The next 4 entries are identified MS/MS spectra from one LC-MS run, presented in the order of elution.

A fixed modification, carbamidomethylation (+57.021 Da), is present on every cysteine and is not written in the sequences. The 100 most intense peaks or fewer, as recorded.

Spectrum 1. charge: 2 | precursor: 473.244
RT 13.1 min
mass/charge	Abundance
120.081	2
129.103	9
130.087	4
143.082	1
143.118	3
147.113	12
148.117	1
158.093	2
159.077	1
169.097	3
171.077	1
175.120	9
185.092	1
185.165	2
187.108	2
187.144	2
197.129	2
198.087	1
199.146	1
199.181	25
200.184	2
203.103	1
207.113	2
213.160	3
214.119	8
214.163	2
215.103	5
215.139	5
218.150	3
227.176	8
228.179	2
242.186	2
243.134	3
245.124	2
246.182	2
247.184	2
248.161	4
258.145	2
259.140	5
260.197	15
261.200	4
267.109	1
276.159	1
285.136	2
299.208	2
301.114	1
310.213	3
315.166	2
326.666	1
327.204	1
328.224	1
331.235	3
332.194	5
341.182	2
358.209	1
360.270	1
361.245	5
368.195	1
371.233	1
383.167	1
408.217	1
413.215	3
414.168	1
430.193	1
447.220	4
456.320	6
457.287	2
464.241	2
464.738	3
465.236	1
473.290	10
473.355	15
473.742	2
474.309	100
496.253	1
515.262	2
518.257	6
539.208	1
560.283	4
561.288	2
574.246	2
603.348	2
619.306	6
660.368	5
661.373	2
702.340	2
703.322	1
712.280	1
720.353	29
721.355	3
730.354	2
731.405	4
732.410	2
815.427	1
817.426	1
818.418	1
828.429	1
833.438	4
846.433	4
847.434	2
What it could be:
1) QSGIFHEK (90%)
Molecular formula: C42H64N12O13
Calculated monoisotopic mass: 944.4716 Da
Backbone bonds with an ion: 5 of 7
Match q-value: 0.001
Peaks accounted for: 120.081 = Imm-F, 129.103 = y1-H2O, 130.087 = y1-NH3, 147.113 = y1, 148.117 = y1 M+1, 198.087 = b2-H2O, 245.124 = a3, 258.145 = y2-H2O, 276.159 = y2, 326.666 = b6-H2O++, 368.195 = b4-H2O, 413.215 = y3, 464.241 = precursor-H2O++, 515.262 = b5-H2O, 560.283 = y4, 561.288 = y4 M+1, 817.426 = y7
Likely interfering peptide: IITTADNAK/2 at m/z 473.76, with 218.150 = y2, 227.176 = b2, 328.224 = b3, 332.194 = y3, 447.220 = y4, 518.257 = y5, 619.306 = y6, 720.353 = y7, 833.438 = y8

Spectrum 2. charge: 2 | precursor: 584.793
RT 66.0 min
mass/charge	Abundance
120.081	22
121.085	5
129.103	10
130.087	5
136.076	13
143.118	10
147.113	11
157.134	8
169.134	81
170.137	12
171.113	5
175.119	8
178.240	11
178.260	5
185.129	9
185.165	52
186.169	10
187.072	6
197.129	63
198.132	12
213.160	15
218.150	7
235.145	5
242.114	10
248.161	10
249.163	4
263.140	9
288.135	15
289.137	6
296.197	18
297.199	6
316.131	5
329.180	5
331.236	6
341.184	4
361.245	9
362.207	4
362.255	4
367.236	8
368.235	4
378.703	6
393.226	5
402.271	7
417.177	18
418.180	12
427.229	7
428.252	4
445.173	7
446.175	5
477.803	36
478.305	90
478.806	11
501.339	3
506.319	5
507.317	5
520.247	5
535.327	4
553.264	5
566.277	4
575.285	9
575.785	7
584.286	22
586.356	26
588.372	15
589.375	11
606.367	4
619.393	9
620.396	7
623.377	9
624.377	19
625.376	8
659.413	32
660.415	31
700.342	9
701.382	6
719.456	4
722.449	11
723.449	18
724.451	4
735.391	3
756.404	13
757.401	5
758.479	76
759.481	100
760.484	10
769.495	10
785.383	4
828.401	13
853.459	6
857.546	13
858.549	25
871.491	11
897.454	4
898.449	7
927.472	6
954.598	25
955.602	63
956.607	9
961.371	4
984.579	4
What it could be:
1) [Acetyl]-AQVQFYGTGR (90%)
Molecular formula: C52H77N15O16
Calculated monoisotopic mass: 1167.5673 Da
Backbone bonds with an ion: 4 of 9
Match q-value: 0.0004
Peaks accounted for: 120.081 = Imm-F, 121.085 = Imm-F M+1, 136.076 = Imm-Y, 175.119 = y1, 242.114 = b2, 341.184 = b3, 700.342 = y6, 828.401 = y7, 927.472 = y8
Likely interfering peptide: VIPVVASVALAK/2 at m/z 583.88, with 147.113 = y1, 213.160 = b2, 218.150 = y2, 331.236 = y3, 402.271 = y4, 501.339 = y5, 588.372 = y6, 659.413 = y7, 758.479 = y8, 857.546 = y9, 954.598 = y10

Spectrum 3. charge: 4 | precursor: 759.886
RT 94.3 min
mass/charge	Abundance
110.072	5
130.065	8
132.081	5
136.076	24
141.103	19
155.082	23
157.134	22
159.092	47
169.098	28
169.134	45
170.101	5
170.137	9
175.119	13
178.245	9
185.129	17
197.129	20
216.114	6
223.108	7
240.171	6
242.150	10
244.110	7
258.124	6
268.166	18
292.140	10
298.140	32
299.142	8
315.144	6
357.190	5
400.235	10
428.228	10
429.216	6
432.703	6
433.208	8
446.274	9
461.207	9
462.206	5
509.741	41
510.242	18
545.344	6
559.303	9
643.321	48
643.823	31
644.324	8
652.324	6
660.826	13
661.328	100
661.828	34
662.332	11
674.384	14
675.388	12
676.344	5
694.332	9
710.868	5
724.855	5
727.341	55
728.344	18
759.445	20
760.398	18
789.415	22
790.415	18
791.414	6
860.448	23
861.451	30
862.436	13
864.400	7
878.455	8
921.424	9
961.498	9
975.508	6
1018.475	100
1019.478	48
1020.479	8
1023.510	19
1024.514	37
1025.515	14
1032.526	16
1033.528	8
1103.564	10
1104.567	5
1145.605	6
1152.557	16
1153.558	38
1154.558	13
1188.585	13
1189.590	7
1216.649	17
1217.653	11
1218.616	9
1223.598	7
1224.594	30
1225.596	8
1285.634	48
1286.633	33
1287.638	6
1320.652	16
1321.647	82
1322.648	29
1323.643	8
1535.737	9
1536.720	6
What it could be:
1) IAGWLAEHPAVAWVSYPGLPGHPYYER (99%)
Molecular formula: C146H202N36O36
Calculated monoisotopic mass: 3035.5082 Da
Backbone bonds with an ion: 16 of 26
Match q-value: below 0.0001
From protein: O-succinylhomoserine sulfhydrylase (Moth_1309, Q2RIW7)
Peaks accounted for: 110.072 = Imm-H, 136.076 = Imm-Y, 141.103 = internal PA-CO, 155.082 = internal PG, 157.134 = a2, 159.092 = Imm-W, 169.098 = internal PA, 170.101 = internal PA M+1, 175.119 = y1, 185.129 = b2, 216.114 = internal GW-CO, 242.150 = b3, 244.110 = internal GW, 258.124 = internal AW, 268.166 = internal PAV, 292.140 = internal PGH, 315.144 = internal AGW, 357.190 = internal GWL, 400.235 = a4, 428.228 = b4, 429.216 = y11+++, 432.703 = y6++, 509.741 = y8++, 510.242 = y8++ M+1, 559.303 = internal PGLPGH, 643.321 = y11++, 643.823 = y11++ M+1, 644.324 = y11++ M+2, 724.855 = y12++, 727.341 = y5, 728.344 = y5 M+1, 860.448 = b8-H2O, 864.400 = y6, 878.455 = b8, 921.424 = y7, 975.508 = b9, 1018.475 = y8, 1019.478 = y8 M+1, 1020.479 = y8 M+2, 1145.605 = b11, 1188.585 = y10, 1189.590 = y10 M+1, 1216.649 = b12, 1217.653 = b12 M+1, 1285.634 = y11, 1286.633 = y11 M+1, 1287.638 = y11 M+2, 1535.737 = y13

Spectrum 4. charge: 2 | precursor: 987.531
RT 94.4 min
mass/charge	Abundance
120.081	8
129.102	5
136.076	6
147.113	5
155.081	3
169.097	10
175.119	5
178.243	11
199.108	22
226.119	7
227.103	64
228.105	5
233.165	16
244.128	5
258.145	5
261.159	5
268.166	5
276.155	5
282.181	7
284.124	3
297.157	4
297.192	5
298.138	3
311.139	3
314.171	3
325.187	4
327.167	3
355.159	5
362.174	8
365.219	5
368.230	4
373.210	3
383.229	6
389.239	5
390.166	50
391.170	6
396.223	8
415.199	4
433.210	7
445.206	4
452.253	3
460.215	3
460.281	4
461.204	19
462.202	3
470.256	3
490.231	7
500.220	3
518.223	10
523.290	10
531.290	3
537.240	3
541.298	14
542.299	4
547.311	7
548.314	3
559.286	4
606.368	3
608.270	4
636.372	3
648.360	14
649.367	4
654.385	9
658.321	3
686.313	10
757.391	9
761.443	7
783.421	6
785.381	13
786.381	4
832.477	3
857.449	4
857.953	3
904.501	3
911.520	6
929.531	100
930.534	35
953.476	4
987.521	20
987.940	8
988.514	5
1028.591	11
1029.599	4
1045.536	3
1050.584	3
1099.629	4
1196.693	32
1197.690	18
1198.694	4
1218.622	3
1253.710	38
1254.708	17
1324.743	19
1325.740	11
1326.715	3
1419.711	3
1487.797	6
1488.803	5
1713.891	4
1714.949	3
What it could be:
1) FIPEYAGPAVPAITSAIEK (99%)
Molecular formula: C93H144N20O27
Calculated monoisotopic mass: 1973.0510 Da
Backbone bonds with an ion: 16 of 18
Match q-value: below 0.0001
Peaks accounted for: 120.081 = Imm-F, 129.102 = y1-H2O, 136.076 = Imm-Y, 147.113 = y1, 155.081 = internal GP, 169.097 = internal PA, 199.108 = internal PE-CO, 226.119 = internal AGP, 227.103 = internal PE, 228.105 = internal PE M+1, 233.165 = a2, 258.145 = y2-H2O, 261.159 = b2, 268.166 = internal PAV, 276.155 = y2, 282.181 = internal PAI, 297.157 = internal AGPA, 314.171 = internal AIE, 325.187 = internal GPAV, 365.219 = internal PAVP, 373.210 = internal AITS, 383.229 = internal PAIT, 389.239 = y3, 390.166 = internal PEY, 391.170 = internal PEY M+1, 460.281 = y4, 461.204 = internal PEYA, 518.223 = internal PEYAG, 541.298 = internal PAITSA, 542.299 = internal PAITSA M+1, 547.311 = y5, 548.314 = y5 M+1, 648.360 = y6, 649.367 = y6 M+1, 761.443 = y7, 832.477 = y8, 857.449 = y17++, 857.953 = y17++ M+1, 911.520 = y9-H2O, 929.531 = y9, 930.534 = y9 M+1, 1028.591 = y10, 1029.599 = y10 M+1, 1045.536 = b10, 1099.629 = y11, 1196.693 = y12, 1197.690 = y12 M+1, 1198.694 = y12 M+2, 1253.710 = y13, 1254.708 = y13 M+1, 1324.743 = y14, 1325.740 = y14 M+1, 1326.715 = b13, 1487.797 = y15, 1488.803 = y15 M+1, 1713.891 = y17

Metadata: The sample was prepared from Moorella thermoacetica ATCC 39073. Experimental condition: strain: ATCC 39073. Proteins were cut into peptides with trypsin. The mass spectrometer used was Orbitrap Fusion Lumos, with HCD as the fragmentation method.